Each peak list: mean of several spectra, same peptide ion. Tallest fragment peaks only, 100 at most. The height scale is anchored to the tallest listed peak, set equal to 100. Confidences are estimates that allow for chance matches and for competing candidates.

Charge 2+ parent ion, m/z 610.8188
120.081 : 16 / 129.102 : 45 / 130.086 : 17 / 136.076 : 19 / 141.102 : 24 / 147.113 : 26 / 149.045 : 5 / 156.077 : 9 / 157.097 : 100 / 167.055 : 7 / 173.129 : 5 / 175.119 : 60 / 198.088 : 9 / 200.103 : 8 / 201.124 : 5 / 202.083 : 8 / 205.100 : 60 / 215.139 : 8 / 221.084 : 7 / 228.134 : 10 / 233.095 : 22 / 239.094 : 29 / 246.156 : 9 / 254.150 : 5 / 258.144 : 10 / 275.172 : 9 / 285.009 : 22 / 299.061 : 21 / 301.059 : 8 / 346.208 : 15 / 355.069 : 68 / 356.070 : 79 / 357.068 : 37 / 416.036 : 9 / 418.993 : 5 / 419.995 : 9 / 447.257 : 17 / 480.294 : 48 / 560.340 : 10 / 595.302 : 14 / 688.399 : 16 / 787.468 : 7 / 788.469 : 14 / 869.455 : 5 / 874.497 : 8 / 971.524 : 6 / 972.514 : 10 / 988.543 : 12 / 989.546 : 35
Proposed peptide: TMNSVQLTAQK
Assignment confidence: secure, 99%
Mods: none | Formula: C50H89N15O18S | Calculated monoisotopic mass: 1219.6231 Da | Backbone bonds with an ion: 9 of 10 | From protein: Anaerobic sulfatase-maturating enzyme homolog YdeM (ydeM, P76134) | Position in protein: 298-308 | Order not shown by the fragments: T1-M2
Annotation: y1 147.113; y2 275.172; y3 346.208; y4 447.257; y5 560.340; y6 688.399; y7 787.468; y8 874.497; y9 988.543; b2 233.095; y1-18 129.102; y1-17 130.086; y2-17 258.144; y9-17 971.524; a2 205.100

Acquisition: Source organism: Escherichia coli. Peptide fragmentation: HCD.